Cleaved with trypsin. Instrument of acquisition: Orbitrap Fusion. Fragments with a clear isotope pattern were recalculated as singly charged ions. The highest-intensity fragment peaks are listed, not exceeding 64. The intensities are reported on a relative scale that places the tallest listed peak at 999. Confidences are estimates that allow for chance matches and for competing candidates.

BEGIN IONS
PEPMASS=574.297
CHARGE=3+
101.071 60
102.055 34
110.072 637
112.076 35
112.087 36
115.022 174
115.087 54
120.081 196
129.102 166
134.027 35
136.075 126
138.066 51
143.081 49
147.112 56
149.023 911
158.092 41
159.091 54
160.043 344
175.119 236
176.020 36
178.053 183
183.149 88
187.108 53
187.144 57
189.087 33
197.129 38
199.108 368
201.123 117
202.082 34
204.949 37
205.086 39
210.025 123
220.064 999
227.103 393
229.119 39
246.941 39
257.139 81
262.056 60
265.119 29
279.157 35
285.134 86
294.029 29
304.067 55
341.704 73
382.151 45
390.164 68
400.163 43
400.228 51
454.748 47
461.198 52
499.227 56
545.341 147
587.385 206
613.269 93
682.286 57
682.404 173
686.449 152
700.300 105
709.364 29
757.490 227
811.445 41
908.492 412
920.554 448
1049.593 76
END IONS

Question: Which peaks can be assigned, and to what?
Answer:
175.119: y1 +R
545.341: y5
682.404: y6 +H
341.704: y6^2+
811.445: y7 +E
908.492: y8 +P
454.748: y8^2+
285.134: b2 +HF
400.163: b3 +D
499.227: b4 +V
613.269: b5 +N
700.300: b6 +S
158.092: y1-NH3
382.151: b3-H2O
682.286: b6-H2O
257.139: a2
102.055: immonium E
110.072: immonium H
112.087: immonium R-NH3
120.081: immonium F

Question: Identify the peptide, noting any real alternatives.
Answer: HFDVNSLPEHGTLVR (confident, 99%)

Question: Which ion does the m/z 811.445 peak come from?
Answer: The peak at m/z 811.445 belongs to y7, i.e. the last 7 residues (EHGTLVR), charge 1+.

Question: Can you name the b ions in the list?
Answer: b2, b3, b4, b5 and b6.

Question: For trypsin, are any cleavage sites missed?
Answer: None.